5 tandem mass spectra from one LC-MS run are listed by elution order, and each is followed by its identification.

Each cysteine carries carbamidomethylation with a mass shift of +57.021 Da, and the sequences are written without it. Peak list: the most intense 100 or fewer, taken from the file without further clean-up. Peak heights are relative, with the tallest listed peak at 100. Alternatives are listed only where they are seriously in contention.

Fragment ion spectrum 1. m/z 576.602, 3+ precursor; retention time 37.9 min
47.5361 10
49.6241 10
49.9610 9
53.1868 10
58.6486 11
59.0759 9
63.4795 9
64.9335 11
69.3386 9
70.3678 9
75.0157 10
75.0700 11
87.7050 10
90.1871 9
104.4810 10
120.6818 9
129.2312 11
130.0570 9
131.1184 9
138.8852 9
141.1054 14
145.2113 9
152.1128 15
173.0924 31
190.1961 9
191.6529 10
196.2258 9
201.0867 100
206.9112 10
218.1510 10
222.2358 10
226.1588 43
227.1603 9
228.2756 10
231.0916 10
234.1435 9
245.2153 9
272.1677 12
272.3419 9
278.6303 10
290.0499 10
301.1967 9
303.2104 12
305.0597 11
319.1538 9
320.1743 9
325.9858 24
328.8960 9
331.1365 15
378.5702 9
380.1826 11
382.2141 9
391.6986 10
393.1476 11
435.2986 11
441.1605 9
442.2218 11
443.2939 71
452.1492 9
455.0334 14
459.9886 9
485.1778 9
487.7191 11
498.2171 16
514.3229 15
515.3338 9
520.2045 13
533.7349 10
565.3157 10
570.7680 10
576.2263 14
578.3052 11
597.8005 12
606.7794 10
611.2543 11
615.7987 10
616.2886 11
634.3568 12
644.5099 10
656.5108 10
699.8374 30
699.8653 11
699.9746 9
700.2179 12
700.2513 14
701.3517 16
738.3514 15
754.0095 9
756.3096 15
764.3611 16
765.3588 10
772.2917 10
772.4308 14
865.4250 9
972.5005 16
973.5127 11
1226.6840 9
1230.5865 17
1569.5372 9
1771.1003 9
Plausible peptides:
  AEEPAEEAEEEAPKAK [0.90]
Chemical formula: C72H114N18O31 | Source protein: Nop domain-containing protein (CHLRE_10g441400v5, A0A2K3DAI9) | Residues: 456-471 | Precursor neutral mass: 1726.784 Da
Fragment matches:
- a2, 173.0924
- b2, 201.0867
- y2, 218.1510
- y8-H2O^2, 442.2218
- y4, 443.2939
- b5, 498.2171
- y11-H2O^2, 606.7794
- y11^2, 615.7987
- y13^2, 699.8374
- b7, 756.3096
- y14^2, 764.3611
- y7, 772.4308
- y9, 972.5005
- y11, 1230.5865

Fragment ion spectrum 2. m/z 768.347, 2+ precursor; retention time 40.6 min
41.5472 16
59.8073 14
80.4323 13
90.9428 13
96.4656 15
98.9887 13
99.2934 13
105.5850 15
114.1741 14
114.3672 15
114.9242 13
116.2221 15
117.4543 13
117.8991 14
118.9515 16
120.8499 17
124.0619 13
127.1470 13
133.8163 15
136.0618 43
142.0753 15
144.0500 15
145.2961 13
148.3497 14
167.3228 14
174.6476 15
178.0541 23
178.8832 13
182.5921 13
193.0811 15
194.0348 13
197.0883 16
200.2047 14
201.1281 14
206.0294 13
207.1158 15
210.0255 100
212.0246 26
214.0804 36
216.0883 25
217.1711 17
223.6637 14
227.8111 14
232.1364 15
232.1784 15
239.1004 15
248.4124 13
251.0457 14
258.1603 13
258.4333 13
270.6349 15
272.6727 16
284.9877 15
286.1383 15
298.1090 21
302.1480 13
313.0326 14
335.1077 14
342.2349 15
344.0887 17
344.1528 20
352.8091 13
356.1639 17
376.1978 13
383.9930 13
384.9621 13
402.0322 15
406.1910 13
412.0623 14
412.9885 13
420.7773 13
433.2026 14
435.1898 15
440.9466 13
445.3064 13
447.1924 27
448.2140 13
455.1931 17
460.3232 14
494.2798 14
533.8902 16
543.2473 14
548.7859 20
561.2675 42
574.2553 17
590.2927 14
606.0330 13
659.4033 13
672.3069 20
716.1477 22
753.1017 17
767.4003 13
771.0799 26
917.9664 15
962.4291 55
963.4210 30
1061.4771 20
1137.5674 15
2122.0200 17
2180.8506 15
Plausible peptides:
  SGSGWVSAGADGAGGSGR [0.90]
Chemical formula: C61H94N22O25 | Source protein: BUD13 homolog (CHLRE_01g003487v5, A0A2K3E4Z9) | Residues: 138-155 | Precursor neutral mass: 1534.679 Da
Fragment matches:
- b3-H2O, 214.0804
- y2, 232.1364
- y3-NH3, 302.1480
- y4, 376.1978
- y5, 433.2026
- y7-H2O, 543.2473
- y7, 561.2675
- b6, 574.2553
- y12, 962.4291
- y13, 1061.4771

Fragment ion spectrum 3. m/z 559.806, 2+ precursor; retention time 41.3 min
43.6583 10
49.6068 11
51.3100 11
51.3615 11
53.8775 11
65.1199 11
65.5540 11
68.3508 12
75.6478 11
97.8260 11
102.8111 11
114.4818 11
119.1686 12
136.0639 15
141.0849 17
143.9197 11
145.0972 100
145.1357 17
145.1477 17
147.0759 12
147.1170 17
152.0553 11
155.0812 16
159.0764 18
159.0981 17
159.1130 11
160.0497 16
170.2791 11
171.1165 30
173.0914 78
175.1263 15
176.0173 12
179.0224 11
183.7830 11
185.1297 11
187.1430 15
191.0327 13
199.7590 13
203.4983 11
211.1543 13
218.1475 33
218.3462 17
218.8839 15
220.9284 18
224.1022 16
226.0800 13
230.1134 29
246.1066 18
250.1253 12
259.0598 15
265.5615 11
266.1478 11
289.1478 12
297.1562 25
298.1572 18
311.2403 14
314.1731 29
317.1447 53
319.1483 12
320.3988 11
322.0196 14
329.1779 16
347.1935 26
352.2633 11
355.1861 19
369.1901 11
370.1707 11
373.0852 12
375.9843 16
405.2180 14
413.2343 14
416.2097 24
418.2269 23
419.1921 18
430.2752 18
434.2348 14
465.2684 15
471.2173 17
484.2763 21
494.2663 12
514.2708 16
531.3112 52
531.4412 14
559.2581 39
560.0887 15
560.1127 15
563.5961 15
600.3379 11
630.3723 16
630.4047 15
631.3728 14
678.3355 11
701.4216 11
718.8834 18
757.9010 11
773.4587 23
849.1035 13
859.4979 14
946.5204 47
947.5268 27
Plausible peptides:
  TASSAAVLAEAK [0.99]
Chemical formula: C47H83N13O18 | Source protein: Uncharacterized protein (CHLRE_12g507150v5, A0A2K3D2W6) | Residues: 274-285 | Precursor neutral mass: 1117.597 Da
Fragment matches:
- a2, 145.0972
- b2-H2O, 155.0812
- b2, 173.0914
- y2, 218.1475
- int. SAA, 230.1134
- int. ASS, 246.1066
- int. ASSA, 317.1447
- y3-H2O, 329.1779
- y3, 347.1935
- int. VLAE, 413.2343
- y4, 418.2269
- b6-H2O, 471.2173
- y5, 531.3112
- y6, 630.3723
- y7, 701.4216
- y9, 859.4979
- y10, 946.5204
- y10 isotope, 947.5268

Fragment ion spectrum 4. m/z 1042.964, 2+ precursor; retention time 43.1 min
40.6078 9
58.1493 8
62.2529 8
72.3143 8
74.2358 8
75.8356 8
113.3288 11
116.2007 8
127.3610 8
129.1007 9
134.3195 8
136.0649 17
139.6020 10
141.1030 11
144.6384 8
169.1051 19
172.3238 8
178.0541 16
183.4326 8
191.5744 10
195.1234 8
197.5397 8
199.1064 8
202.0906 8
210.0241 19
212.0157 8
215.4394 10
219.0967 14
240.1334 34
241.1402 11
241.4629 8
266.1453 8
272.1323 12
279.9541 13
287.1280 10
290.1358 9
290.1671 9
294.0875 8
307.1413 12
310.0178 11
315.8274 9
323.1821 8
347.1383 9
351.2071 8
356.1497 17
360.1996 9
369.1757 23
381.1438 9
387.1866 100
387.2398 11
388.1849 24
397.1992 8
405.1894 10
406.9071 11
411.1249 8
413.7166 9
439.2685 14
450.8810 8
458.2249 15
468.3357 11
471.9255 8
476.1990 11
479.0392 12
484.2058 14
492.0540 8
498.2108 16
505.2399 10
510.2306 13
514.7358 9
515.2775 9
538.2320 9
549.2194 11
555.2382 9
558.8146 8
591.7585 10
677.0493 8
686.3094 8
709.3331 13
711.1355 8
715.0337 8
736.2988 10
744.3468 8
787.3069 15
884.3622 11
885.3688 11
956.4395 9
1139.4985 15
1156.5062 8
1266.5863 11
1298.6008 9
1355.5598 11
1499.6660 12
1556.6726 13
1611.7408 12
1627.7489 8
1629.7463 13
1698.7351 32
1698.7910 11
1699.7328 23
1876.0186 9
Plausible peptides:
  GSKPAAEDAEAEAAAEEAPAAE [0.90]
Chemical formula: C85H133N23O38 | Source protein: Chromatin target of PRMT1 protein C-terminal domain-containing protein (CHLRE_13g577900v5, A8HTG7) | Residues: 140-161 | Precursor neutral mass: 2083.913 Da
Fragment matches:
- y2, 219.0967
- int. PAA, 240.1334
- y3, 290.1358
- y4-H2O, 369.1757
- y4, 387.1866
- y5, 458.2249
- int. PAAED, 484.2058
- b11-H2O^2, 505.2399
- int. PAAEDA, 555.2382
- b10, 956.4395
- b12-NH3, 1139.4985
- b12, 1156.5062
- b14, 1298.6008
- b18, 1698.7351
- b18 isotope, 1699.7328

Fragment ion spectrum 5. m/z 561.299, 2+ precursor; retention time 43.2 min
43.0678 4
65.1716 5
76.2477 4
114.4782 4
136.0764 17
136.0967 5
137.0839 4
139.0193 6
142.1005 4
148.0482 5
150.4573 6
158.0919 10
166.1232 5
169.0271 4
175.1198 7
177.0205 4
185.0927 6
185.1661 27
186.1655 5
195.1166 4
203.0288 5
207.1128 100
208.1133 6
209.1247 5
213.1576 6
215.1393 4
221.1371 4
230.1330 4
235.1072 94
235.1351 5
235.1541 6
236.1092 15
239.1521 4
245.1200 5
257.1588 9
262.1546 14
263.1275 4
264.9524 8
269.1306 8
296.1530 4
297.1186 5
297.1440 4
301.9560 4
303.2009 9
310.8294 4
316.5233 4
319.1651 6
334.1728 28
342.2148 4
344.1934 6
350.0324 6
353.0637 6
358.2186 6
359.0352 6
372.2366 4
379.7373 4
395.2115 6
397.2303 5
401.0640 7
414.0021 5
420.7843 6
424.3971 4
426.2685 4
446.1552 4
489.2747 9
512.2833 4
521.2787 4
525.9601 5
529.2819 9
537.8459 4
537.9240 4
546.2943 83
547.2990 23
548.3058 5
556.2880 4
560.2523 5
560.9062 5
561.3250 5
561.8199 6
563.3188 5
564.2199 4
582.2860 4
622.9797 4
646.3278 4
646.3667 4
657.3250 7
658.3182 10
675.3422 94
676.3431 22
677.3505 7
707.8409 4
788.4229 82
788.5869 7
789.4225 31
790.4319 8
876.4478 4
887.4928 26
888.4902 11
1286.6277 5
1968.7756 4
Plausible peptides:
  AYVIEGGAVSR [0.99]
Chemical formula: C49H80N14O16 | Source protein: Uncharacterized protein (CHLRE_13g606850v5, A0A2K3D1J1) | Residues: 537-547 | Precursor neutral mass: 1120.583 Da
Fragment matches:
- immonium Y, 136.0764
- y1-NH3, 158.0919
- y1, 175.1198
- int. VI-CO, 185.1661
- a2, 207.1128
- int. VI, 213.1576
- b2, 235.1072
- b2 isotope, 236.1092
- y2-NH3, 245.1200
- y2, 262.1546
- b3, 334.1728
- y3-NH3, 344.1934
- y5, 489.2747
- y6-NH3, 529.2819
- y6, 546.2943
- y6 isotope, 547.2990
- y6 2nd isotope, 548.3058
- y7-H2O, 657.3250
- y7-NH3, 658.3182
- y7, 675.3422
- y7 isotope, 676.3431
- y7 2nd isotope, 677.3505
- y8, 788.4229
- y8 isotope, 789.4225
- y8 2nd isotope, 790.4319
- y9, 887.4928
- y9 isotope, 888.4902

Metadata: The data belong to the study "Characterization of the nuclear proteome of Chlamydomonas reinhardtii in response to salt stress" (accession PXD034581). Sampled organism(s): Chlamydomonas reinhardtii. Recorded for this sample: strain: CC-503 cw92 mt+; material: cells; extract: nuclear proteins; medium: TAP medium; time: 24 h. Peptides were produced with trypsin as the protease. For these measurements the instrument was maXis.